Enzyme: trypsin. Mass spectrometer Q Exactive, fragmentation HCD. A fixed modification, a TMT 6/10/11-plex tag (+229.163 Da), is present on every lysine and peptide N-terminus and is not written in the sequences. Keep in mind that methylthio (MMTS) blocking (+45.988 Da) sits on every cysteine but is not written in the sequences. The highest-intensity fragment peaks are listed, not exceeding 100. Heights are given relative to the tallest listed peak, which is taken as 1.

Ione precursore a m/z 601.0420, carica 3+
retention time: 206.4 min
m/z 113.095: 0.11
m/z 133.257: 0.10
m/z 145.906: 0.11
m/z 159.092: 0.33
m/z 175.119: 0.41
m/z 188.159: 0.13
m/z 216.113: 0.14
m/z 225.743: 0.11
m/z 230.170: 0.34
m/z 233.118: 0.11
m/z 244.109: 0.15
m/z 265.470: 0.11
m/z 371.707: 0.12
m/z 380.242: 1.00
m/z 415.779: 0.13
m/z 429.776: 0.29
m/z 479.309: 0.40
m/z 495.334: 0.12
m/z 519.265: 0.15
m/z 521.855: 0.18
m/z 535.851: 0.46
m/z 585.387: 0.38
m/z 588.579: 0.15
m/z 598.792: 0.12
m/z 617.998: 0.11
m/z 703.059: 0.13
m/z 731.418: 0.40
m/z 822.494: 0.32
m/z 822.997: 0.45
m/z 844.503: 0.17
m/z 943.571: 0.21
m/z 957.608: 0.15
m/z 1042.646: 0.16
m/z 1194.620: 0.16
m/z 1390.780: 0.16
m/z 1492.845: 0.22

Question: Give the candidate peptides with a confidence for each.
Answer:
  KGDVVIVLTGWR (prob. 0.99)

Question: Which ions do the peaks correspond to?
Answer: 159.092 [immonium W], 175.119 [y1], 216.113 [internal GW-CO], 230.170 [tag ion], 244.109 [internal GW], 380.242 [b3 2+], 429.776 [b4 2+], 479.309 [b5 2+], 519.265 [y4], 535.851 [b6 2+], 585.387 [b7 2+], 731.418 [y6], 844.503 [y7], 943.571 [y8], 957.608 [b5], 1042.646 [y9]

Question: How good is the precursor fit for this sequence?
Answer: The calculated m/z equals 601.0415; accordingly, the error equals +0.8 ppm.

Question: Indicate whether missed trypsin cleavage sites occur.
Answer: Total missed: 1 (after K1).

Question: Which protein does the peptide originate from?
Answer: Pyruvate kinase PKM (PKM, P11974), residues 505 to 516 (not unique: other genes encoding it, 5).